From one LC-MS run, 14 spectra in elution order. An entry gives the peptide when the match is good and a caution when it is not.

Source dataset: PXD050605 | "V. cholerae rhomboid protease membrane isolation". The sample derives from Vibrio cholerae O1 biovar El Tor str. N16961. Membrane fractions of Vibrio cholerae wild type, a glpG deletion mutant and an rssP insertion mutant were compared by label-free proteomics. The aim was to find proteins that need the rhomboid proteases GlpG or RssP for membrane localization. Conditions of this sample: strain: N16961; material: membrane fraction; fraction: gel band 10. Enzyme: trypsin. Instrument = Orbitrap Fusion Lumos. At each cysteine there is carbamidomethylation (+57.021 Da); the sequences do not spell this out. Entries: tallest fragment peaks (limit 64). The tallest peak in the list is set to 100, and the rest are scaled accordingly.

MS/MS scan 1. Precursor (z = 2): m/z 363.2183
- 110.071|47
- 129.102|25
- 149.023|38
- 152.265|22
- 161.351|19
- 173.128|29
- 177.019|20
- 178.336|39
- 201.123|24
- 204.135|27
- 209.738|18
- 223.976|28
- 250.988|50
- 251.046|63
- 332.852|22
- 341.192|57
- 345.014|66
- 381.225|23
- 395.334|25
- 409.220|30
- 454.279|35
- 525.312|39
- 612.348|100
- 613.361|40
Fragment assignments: 204.14 [y2], 341.19 [y3], 454.28 [y4], 525.31 [y5], 612.35 [y6], 201.12 [b2], 129.10 [y1-H2O], 173.13 [a2], 409.22 [int(SALH)], 110.07 [imm. H]
Leading candidate: LSALHGK
P(correct): 99%

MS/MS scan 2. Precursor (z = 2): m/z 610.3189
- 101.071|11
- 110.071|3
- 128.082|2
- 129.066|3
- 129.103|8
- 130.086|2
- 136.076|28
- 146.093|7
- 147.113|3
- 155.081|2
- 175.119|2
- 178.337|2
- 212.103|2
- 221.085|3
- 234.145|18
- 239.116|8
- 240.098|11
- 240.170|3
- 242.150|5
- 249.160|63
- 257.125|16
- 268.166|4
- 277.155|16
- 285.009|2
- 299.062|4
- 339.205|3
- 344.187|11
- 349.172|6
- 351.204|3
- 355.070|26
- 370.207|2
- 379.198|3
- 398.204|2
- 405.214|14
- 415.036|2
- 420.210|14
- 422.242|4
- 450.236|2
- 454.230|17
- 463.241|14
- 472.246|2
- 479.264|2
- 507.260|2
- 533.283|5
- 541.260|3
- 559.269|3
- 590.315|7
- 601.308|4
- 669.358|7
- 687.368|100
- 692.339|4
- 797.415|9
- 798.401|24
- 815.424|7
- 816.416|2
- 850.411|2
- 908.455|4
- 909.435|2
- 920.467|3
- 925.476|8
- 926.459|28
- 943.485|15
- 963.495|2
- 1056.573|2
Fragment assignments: 147.11 [y1], 234.15 [y2], 349.17 [y3], 420.21 [y4], 590.32 [y6], 687.37 [y7], 344.19 [y7(2+)], 815.42 [y8], 943.49 [y9], 472.25 [y9(2+)], 1056.57 [y10], 277.16 [b2], 405.21 [b3], 129.10 [y1-H2O], 130.09 [y1-NH3], 669.36 [y7-H2O], 797.42 [y8-H2O], 798.40 [y8-NH3], 925.48 [y9-H2O], 926.46 [y9-NH3], 463.24 [y9-H2O(2+)], 249.16 [a2], 155.08 [int(PG)], 242.15 [int(IQ)], 257.13 [int(QQ)], 268.17 [int(PGI)], 339.21 [int(PGIA)], 370.21 [int(IQQ)], 454.23 [int(PGIAD)], 541.26 [int(PGIADS)], 101.07 [imm. Q], 136.08 [imm. Y]
Leading candidate: YIQQPGIADSK
P(correct): 99%

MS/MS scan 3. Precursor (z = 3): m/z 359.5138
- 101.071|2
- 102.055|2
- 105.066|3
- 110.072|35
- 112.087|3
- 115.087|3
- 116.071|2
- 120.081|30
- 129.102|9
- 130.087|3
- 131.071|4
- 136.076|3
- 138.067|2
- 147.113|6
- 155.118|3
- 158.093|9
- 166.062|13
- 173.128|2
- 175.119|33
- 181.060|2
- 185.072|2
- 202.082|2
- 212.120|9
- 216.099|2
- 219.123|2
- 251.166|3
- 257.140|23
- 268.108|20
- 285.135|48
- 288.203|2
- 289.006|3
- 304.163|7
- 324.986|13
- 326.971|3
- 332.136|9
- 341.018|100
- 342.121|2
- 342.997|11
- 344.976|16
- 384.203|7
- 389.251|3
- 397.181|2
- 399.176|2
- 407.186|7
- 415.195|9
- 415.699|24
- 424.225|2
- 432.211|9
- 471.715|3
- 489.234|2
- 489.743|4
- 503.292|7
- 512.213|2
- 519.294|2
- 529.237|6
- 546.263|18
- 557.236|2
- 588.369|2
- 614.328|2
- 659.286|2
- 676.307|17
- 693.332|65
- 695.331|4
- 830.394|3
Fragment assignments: 175.12 [y1], 304.16 [y2], 546.26 [y4], 693.33 [y5], 830.39 [y6], 415.70 [y6(2+)], 489.23 [y7(2+)], 384.20 [b3], 158.09 [y1-NH3], 415.20 [y3-NH3], 529.24 [y4-NH3], 676.31 [y5-NH3], 407.19 [y6-NH3(2+)], 257.14 [int(FH-CO)], 285.14 [int(FH)], 399.18 [int(HFN)], 101.07 [imm. Q], 102.06 [imm. E], 110.07 [imm. H], 112.09 [imm. R-NH3], 120.08 [imm. F]
Leading candidate: VFHFNQER
P(correct): 99%

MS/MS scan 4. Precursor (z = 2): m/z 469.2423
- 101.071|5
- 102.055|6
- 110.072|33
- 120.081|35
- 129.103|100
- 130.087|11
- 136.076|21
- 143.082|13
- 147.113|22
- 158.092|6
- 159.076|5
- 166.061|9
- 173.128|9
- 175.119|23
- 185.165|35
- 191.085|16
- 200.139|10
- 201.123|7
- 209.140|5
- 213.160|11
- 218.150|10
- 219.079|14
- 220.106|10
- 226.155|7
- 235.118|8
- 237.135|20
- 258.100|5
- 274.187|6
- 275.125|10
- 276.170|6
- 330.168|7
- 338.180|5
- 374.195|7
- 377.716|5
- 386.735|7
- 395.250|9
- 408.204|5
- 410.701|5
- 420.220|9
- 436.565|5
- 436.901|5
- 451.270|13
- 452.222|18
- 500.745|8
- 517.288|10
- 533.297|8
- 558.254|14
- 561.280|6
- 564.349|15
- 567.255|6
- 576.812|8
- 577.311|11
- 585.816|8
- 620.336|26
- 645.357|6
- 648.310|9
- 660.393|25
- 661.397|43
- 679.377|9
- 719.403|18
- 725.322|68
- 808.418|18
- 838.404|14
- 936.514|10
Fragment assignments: 175.12 [y1], 276.17 [y2], 420.22 [y4], 533.30 [y5], 620.34 [y6], 719.40 [y7], 219.08 [b2], 158.09 [y1-NH3], 191.09 [a2]
Leading candidate: SMVSISGTR
P(correct): 90%

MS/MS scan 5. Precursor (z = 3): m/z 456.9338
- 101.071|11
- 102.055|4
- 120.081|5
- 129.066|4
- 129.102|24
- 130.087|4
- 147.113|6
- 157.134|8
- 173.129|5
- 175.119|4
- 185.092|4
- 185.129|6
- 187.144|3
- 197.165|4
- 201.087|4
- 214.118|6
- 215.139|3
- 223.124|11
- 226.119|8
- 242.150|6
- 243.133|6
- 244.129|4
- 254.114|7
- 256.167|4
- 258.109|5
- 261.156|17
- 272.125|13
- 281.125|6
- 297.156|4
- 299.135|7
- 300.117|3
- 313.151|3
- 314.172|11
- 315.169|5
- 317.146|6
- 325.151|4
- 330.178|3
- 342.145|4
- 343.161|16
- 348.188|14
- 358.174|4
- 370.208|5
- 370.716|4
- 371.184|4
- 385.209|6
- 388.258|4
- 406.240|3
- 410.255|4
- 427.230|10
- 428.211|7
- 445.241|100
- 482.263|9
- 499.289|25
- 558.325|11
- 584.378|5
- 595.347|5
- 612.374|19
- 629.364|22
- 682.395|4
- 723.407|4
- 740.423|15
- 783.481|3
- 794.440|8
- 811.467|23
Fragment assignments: 147.11 [y1], 261.16 [y2], 348.19 [y3], 445.24 [y4], 223.12 [y4(2+)], 558.33 [y5], 629.36 [y6], 499.29 [b4], 612.37 [b5], 370.72 [b6(2+)], 811.47 [b7], 406.24 [b7(2+)], 129.10 [y1-H2O], 130.09 [y1-NH3], 244.13 [y2-NH3], 330.18 [y3-H2O], 427.23 [y4-H2O], 428.21 [y4-NH3], 214.12 [y4-H2O(2+)], 370.21 [y7-H2O(2+)], 482.26 [b4-NH3], 595.35 [b5-NH3], 723.41 [b6-NH3], 794.44 [b7-NH3], 584.38 [a5], 157.13 [int(AL-CO)], 185.09 [int(PS)], 185.13 [int(AL)], 215.14 [int(IE-CO)], 242.15 [int(QL)], 243.13 [int(IE)], 258.11 [int(EQ)], 281.13 [int(PSN-H2O)], 299.14 [int(PSN)], 101.07 [imm. Q], 102.06 [imm. E]
Leading candidate: KIEQLQALPSNK
P(correct): 99%

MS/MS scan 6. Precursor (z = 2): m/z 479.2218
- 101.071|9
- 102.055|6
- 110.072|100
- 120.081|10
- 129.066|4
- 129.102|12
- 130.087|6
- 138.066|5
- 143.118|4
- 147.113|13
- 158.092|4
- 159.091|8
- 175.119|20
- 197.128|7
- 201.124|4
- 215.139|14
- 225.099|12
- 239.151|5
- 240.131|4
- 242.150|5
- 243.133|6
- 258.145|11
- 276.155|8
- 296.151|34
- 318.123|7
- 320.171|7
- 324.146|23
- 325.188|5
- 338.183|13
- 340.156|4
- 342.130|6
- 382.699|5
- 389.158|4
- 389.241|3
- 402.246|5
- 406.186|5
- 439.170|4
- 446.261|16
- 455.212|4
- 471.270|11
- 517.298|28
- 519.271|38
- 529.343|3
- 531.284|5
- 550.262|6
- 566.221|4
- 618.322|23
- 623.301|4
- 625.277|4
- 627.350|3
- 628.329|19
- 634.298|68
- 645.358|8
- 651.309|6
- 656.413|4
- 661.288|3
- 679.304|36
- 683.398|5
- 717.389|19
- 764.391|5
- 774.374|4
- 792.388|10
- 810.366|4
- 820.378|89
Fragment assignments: 175.12 [y1], 406.19 [y3], 519.27 [y4], 634.30 [y5], 820.38 [y6], 324.15 [b2], 439.17 [b3], 158.09 [y1-NH3], 318.12 [y2-NH3], 389.16 [y3-NH3], 296.15 [a2], 110.07 [imm. H], 159.09 [imm. W]
Leading candidate: HWDLACR
P(correct): 99%
Apparently also in the isolation window: ISHPDELQAGLEK (3+, m/z 479.58): 147.11 [y1], 201.12 [b2], 276.16 [y2], 338.18 [b3], 389.24 [y3], 446.26 [y4], 517.30 [y5], 550.26 [b5], 645.36 [y6], 679.30 [b6], 792.39 [b7]

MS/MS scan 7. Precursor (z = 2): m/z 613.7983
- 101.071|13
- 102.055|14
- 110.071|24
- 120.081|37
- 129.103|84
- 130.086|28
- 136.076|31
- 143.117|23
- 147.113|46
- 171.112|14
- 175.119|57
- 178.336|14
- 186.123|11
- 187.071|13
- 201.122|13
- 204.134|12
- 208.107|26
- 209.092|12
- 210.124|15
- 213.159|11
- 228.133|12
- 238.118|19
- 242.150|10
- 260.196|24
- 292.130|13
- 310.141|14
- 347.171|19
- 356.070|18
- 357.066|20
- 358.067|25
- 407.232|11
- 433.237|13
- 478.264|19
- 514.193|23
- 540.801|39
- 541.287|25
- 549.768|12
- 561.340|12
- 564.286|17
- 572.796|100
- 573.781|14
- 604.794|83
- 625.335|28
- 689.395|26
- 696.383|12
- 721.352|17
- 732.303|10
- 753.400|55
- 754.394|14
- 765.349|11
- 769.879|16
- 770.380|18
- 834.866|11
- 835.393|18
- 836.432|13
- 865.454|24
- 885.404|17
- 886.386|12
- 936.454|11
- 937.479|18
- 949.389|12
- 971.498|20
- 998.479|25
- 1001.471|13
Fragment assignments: 147.11 [y1], 260.20 [y2], 407.23 [y3], 478.26 [y4], 625.34 [y5], 696.38 [y6], 753.40 [y7], 1001.47 [y9], 549.77 [y10(2+)], 129.10 [y1-H2O], 130.09 [y1-NH3], 561.34 [y5-CH4SO], 689.40 [y7-CH4SO], 836.43 [y8-CH4SO], 937.48 [y9-CH4SO], 208.11 [b2-H2O], 209.09 [b2-NH3], 310.14 [b3-NH3], 514.19 [b5-NH3], 732.30 [b7-NH3], 949.39 [b9-H2O], 101.07 [a1], 604.79 [p-H2O(2+)], 347.17 [int(GAFA)], 120.08 [imm. F]
Leading candidate: QPTM[+15.9949]GAFAM[+15.9949]IK
P(correct): 99%

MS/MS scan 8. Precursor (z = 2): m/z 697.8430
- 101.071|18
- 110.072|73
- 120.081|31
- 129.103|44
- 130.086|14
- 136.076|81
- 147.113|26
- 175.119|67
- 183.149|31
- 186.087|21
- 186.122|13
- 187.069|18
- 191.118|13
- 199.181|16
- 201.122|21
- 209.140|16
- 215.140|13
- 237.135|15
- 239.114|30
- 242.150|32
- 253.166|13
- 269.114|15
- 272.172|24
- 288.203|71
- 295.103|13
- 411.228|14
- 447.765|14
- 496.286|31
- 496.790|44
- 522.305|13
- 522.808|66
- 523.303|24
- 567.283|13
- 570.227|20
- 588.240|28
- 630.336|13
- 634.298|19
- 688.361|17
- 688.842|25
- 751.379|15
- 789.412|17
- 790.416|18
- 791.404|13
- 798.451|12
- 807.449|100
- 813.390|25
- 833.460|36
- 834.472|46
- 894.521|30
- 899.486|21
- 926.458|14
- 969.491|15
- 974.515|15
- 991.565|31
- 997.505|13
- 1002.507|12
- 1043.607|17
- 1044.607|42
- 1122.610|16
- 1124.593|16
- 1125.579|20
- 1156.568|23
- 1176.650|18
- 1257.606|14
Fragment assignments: 175.12 [y1], 288.20 [y2], 807.45 [y7], 1156.57 [y10], 1257.61 [y11], 239.11 [b2], 588.24 [b5], 790.42 [y7-NH3], 570.23 [b5-H2O], 688.84 [p-H2O(2+)], 110.07 [imm. H], 120.08 [imm. F]
Leading candidate: HTSFDPGHIDIR
P(correct): 90%

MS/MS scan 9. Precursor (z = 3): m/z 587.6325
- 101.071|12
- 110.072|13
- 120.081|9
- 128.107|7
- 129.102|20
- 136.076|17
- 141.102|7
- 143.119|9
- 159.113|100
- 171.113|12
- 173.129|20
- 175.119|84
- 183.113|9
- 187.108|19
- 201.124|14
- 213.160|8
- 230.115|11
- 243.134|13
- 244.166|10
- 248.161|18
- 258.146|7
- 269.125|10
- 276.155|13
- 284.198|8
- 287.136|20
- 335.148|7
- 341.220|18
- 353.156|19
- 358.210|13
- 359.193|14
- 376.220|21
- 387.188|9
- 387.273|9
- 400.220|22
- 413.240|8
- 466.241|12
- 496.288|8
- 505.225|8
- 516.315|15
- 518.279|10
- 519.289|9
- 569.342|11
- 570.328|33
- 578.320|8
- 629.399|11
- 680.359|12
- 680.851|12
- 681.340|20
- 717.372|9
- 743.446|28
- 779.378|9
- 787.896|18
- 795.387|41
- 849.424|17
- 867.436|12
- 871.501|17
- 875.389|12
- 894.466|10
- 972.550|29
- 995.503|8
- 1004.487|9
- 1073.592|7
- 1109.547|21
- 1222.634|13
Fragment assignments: 276.16 [y2], 518.28 [y4], 681.34 [y5], 795.39 [y6], 894.47 [y7], 995.50 [y8], 1109.55 [y9], 1222.63 [y10], 680.36 [y11(2+)], 787.90 [y13(2+)], 187.11 [b2], 867.44 [b8], 129.10 [y1-H2O], 258.15 [y2-H2O], 387.19 [y3-H2O], 779.38 [y13-NH3(2+)], 849.42 [b8-H2O], 159.11 [a2], 335.15 [int(SQH-H2O)], 353.16 [int(SQH)], 466.24 [int(SQHI)], 101.07 [imm. Q], 110.07 [imm. H], 136.08 [imm. Y]
Leading candidate: SVSQHINTVNYLEEK
P(correct): 99%
Apparently also in the isolation window: VTTQNLEIVR (2+, m/z 586.84): 175.12 [y1], 201.12 [b2], 387.27 [y3], 516.32 [y4], 629.40 [y5], 743.45 [y6], 871.50 [y7], 972.55 [y8], 1073.59 [y9]

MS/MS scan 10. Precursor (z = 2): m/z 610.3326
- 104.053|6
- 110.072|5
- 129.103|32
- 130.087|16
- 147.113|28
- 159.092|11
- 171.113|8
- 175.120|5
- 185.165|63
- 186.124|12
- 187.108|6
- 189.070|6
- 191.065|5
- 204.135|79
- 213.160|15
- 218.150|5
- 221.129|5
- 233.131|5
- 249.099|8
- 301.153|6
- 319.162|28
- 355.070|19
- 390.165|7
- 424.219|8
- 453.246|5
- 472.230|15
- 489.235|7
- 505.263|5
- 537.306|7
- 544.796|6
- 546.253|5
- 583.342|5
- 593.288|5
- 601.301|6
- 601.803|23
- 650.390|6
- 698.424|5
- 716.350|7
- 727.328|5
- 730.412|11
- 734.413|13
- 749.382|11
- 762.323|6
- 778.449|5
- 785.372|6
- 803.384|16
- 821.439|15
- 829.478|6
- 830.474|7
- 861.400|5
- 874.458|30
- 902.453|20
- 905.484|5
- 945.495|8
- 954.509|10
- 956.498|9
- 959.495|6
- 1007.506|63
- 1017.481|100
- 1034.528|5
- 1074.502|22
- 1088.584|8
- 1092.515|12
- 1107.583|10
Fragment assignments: 147.11 [y1], 734.41 [y6], 821.44 [y7], 1007.51 [y9], 213.16 [b2], 129.10 [y1-H2O], 130.09 [y1-NH3], 185.17 [a2], 390.17 [int(PYE)], 489.24 [int(PYEV)]
Leading candidate: VIGESPYEVVK
P(correct): 90%
Apparently also in the isolation window: WERPFSVDGK (2+, m/z 610.81): 204.14 [y2], 319.16 [y3], 472.23 [b3], 505.26 [y5], 716.35 [b5], 749.38 [y7], 803.38 [b6], 902.45 [b7], 905.48 [y8], 1017.48 [b8], 1034.53 [y9], 1074.50 [b9]

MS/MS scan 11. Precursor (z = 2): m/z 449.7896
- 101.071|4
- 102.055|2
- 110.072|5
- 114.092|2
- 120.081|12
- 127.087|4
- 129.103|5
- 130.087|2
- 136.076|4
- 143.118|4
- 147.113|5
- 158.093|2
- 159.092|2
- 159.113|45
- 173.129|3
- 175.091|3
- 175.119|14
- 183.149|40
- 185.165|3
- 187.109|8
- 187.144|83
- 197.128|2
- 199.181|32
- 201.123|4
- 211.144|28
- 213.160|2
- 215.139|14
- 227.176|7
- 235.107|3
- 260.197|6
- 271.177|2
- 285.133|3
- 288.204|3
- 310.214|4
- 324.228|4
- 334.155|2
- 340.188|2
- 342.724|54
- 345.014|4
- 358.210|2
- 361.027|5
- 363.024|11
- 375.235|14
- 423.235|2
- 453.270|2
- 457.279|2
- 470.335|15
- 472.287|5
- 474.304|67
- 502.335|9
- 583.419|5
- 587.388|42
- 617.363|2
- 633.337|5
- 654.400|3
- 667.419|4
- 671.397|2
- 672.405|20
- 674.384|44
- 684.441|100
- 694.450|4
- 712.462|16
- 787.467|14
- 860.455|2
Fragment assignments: 175.12 [y1], 288.20 [y2], 375.24 [y3], 474.30 [y4], 587.39 [y5], 684.44 [y6], 342.72 [y6(2+)], 215.14 [b2], 158.09 [y1-NH3], 271.18 [y2-NH3], 358.21 [y3-NH3], 457.28 [y4-NH3], 667.42 [y6-NH3], 197.13 [b2-H2O], 187.14 [a2], 159.11 [int(VS-CO)], 173.13 [int(SL-CO)], 183.15 [int(LP-CO)], 185.17 [int(LV-CO)], 187.11 [int(VS)], 201.12 [int(SL)], 211.14 [int(LP)], 213.16 [int(LV)], 310.21 [int(PLV)], 324.23 [int(LPL)]
Leading candidate: TLPLVSLR
P(correct): 99%
Apparently also in the isolation window: LLGDTLLR (2+, m/z 450.78): 227.18 [b2], 502.34 [y4], 617.36 [y5], 674.38 [y6], 787.47 [y7]

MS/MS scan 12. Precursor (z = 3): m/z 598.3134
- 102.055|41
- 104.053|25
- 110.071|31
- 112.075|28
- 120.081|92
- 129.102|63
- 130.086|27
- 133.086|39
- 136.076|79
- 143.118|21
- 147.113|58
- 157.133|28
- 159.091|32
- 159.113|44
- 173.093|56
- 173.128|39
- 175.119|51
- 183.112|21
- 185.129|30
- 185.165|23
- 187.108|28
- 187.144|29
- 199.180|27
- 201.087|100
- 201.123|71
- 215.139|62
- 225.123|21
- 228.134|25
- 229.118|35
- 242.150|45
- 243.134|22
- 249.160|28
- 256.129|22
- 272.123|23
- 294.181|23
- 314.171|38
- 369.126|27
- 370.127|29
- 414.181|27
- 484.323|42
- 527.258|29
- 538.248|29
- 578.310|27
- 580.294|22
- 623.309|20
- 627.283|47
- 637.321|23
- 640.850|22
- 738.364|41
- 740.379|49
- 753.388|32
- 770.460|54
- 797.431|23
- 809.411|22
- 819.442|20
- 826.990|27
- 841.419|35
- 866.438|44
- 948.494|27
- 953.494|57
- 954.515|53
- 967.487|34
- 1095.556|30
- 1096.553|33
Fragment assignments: 175.12 [y1], 578.31 [y5], 819.44 [y7], 948.49 [y8], 1095.56 [y9], 740.38 [y13(2+)], 201.09 [b2], 314.17 [b3], 173.09 [a2], 272.12 [int(AEA)], 102.06 [imm. E], 104.05 [imm. M], 120.08 [imm. F], 1096.55 [y9 M+1]
Leading candidate: AELAEALFEQLGMSKR
P(correct): 90%

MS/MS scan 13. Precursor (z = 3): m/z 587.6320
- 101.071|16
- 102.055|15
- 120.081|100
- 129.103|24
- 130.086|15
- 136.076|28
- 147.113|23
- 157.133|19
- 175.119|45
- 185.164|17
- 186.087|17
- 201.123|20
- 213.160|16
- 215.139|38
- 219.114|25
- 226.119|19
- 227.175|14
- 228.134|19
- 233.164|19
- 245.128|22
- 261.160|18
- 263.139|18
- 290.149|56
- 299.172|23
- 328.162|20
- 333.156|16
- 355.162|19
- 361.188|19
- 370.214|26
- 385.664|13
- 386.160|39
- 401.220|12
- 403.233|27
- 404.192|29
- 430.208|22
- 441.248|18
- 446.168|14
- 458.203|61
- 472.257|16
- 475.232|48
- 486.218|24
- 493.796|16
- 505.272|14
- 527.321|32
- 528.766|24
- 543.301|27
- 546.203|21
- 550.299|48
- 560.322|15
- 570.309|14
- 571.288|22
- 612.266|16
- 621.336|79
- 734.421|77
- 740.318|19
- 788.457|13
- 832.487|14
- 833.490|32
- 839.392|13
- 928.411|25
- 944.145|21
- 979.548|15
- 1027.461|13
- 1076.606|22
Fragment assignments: 175.12 [y1], 290.15 [y2], 403.23 [y3], 550.30 [y4], 621.34 [y5], 734.42 [y6], 833.49 [y7], 928.41 [b9], 1027.46 [b10], 355.16 [int(PQE)], 612.27 [int(PQEAGE)], 101.07 [imm. Q], 102.06 [imm. E], 120.08 [imm. F]
Leading candidate: TSPQEAGEQVLAFLDR
P(correct): 90%

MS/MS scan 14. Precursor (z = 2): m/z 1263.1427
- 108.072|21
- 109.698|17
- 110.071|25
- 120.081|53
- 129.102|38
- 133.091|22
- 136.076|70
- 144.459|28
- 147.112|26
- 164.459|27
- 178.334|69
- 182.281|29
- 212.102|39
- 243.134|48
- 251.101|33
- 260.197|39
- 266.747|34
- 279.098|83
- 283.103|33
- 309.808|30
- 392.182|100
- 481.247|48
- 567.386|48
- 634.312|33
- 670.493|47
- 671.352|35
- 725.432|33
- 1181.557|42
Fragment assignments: 147.11 [y1], 260.20 [y2], 670.49 [y6], 279.10 [b2], 392.18 [b3], 634.31 [b5], 129.10 [y1-H2O], 251.10 [a2], 136.08 [imm. Y]
Leading candidate: DYILEVEEGSDMM[+15.9949]VLDALILLK
P(correct): 55%
Competing matches: DYILEVEEGSDM[+15.9949]MVLDALILLK (prob. 35%)
Same sequence; the site is what is uncertain.